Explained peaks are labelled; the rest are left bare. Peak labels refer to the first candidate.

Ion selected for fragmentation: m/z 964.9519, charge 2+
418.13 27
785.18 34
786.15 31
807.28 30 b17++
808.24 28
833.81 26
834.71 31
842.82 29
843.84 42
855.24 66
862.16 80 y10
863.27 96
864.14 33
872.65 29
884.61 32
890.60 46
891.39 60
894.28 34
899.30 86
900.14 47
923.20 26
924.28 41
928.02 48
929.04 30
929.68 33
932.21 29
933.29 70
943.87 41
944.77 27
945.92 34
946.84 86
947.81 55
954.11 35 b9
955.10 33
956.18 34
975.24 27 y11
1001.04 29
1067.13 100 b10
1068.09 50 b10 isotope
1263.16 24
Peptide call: GM(+15.99)HNADQALLGGC(+57.02)SAGGLAL, probability 65%
Precursor neutral mass: 1927.889 Da

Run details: Untargeted LC-MS runs of samples labelled Opuntia (prickly pear cactus), in two groups coded E and EndoR that were acquired on different occasions. The digest was prepared with trypsin. Precursor fragmentation: CID. Expect fragment mass errors of up to 0.5 m/z.